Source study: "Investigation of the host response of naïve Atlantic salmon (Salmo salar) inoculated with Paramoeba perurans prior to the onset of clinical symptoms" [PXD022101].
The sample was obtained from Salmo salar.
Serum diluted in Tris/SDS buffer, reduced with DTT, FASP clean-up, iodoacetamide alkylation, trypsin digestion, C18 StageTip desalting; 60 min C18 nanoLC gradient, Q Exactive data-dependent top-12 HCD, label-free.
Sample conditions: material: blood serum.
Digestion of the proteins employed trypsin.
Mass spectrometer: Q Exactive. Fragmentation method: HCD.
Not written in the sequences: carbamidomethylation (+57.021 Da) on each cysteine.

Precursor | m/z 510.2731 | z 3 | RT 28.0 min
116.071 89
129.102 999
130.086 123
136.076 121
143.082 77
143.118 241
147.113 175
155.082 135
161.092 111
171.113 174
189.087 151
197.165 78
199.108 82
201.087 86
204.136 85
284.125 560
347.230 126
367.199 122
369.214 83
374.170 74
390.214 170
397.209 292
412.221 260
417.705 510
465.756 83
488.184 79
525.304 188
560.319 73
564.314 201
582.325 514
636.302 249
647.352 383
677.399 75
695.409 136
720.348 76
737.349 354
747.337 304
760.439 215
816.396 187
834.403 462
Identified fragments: 129.102 -> y1-H2O; 130.086 -> y1-NH3; 143.118 -> a2; 147.113 -> y1; 155.082 -> int(PG); 171.113 -> b2; 199.108 -> int(PT); 284.125 -> int(PGE); 347.230 -> y3; 397.209 -> int(PGEL); 412.221 -> int(KPGE); 417.705 -> y7²⁺; 488.184 -> int(PTCE); 564.314 -> b6-H2O; 582.325 -> b6; 636.302 -> y5; 677.399 -> b7-H2O; 695.409 -> b7; 737.349 -> y6; 816.396 -> y7-H2O; 834.403 -> y7
Call: GLKPGELPTCESLK (99%)
Share of listed intensity explained: 70%
Bonds covered: 7 of 13
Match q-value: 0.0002
Measured neutral mass: 1527.797 Da
Stretches of unproven order: G1-L2, K3-E6, C10-E11, S12-L13